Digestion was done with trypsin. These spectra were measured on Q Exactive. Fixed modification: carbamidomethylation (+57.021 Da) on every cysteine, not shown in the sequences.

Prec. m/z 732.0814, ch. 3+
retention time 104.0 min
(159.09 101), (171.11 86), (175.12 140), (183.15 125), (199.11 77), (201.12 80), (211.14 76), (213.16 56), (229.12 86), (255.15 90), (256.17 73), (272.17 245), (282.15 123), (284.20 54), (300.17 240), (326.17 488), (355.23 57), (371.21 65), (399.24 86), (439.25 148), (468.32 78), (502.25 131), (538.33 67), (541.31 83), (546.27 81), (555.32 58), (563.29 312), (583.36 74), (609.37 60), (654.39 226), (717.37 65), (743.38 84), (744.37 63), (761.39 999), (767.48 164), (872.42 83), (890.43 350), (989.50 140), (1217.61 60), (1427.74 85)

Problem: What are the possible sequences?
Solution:
1. WLVLAALPIDLVEPTPYQR (0.90)

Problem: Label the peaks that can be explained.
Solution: 761.39 = y6+, 326.17 = PID internal, 890.43 = y7+, 563.29 = y4+, 272.17 = a2+, 300.17 = b2+, 654.39 = b6+, 767.48 = b7+, 439.25 = LPID internal, 175.12 = y1+, 989.50 = y8+, 183.15 = LP-CO internal, 282.15 = y4++, 159.09 = imm. W, 399.24 = b3+, 229.12 = ID internal, 171.11 = PT-CO internal, 1427.74 = y12+, 743.38 = y6-H2O+, 872.42 = y7-H2O+, 546.27 = y4-NH3+, 201.12 = ID-CO internal, 199.11 = PT internal, 211.14 = LP internal, 583.36 = b5+, 256.17 = LAA internal, 1217.61 = y10+, 355.23 = VLAA internal, 213.16 = LV internal, 284.20 = VLA internal